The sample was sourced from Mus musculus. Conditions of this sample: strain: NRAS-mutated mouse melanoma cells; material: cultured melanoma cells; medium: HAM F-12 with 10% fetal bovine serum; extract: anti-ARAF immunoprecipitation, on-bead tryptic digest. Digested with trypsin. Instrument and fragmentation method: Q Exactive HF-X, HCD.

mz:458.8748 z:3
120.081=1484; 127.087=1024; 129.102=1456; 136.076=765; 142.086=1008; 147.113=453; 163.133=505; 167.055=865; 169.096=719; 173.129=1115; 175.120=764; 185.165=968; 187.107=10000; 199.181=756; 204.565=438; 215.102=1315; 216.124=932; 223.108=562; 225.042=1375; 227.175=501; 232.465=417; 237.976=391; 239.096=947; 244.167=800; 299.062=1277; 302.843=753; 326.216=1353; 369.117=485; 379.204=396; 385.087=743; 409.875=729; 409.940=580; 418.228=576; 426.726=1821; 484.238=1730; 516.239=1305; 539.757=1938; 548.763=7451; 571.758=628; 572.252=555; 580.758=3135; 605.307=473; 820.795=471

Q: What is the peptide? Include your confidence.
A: DVEDM[+15.9949]FSRFGR
Confidence: 98%

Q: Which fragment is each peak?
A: 120.081 (immonium F) | 175.120 (y1) | 187.107 (a2) | 215.102 (b2) | 379.204 (y3) | 484.238 (y8-CH4SO²⁺) | 516.239 (y8²⁺) | 548.763 (y9-CH4SO²⁺) | 571.758 (y9-H2O²⁺) | 572.252 (b9²⁺) | 580.758 (y9²⁺) | 605.307 (y5-NH3)

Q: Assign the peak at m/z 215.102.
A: m/z 215.102: b2, the first 2 residues (DV), charge 1+.

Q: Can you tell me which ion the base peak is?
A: Peak at m/z 187.107, assigned a2: the first 2 residues (DV), charge 1+, minus CO.

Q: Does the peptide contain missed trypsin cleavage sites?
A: Cleavage was missed after R8, for a total of 1.